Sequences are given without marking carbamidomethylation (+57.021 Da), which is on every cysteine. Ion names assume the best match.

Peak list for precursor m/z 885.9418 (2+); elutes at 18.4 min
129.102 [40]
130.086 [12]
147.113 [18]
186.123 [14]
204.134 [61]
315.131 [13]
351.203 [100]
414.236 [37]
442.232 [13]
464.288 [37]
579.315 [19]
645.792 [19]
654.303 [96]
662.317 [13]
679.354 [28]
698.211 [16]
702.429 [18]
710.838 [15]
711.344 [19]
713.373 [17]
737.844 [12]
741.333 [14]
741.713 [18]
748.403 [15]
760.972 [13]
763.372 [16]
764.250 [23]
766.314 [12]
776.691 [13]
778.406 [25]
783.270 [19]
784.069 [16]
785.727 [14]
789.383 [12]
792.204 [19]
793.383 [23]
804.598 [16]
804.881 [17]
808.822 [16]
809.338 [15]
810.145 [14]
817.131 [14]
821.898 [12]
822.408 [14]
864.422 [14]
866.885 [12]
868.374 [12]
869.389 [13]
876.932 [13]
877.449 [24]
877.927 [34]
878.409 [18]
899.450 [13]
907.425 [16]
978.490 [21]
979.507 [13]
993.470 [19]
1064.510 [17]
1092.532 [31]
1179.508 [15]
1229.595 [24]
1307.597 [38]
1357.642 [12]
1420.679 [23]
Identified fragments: 147.11: y1, 204.13: y2, 351.20: y3, 464.29: y4, 579.32: y5, 778.41: y7, 978.49: y9, 1092.53: y10, 1229.60: y11, 1357.64: y12, 821.90: y15++, 414.24: b4, 679.35: b6, 864.42: b8, 993.47: b9, 1064.51: b10, 1307.60: b12, 654.30: b12++, 1420.68: b13, 710.84: b13++, 129.10: y1-H2O, 130.09: y1-NH3, 186.12: y2-H2O, 662.32: b6-NH3, 645.79: b12-NH3++, 876.93: precursor-H2O++, 315.13: internal NAE, 711.34: b13++ isotope
Call: KAVDQHNAEAQDIFGK
How sure: almost certain
Mods: none
Matched intensity: 58%
Cleavages seen: 13 of 15
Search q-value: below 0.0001
Source protein: Kinesin-like protein KIF11 (KIF11, P52732)
Organism: Homo sapiens
Stretches of unproven order: A2-D4

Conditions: The biological source of the sample is Homo sapiens. Experimental condition: strain: HEK293T; material: cells; treatment: paclitaxel (mitotic arrest); time: mitosis; medium: DMEM with 10% fetal bovine serum; extract: anti-FLAG immunoprecipitation, in-gel digest. Enzyme used for proteolysis: trypsin. Recorded with HCD fragmentation (instrument: Q Exactive HF).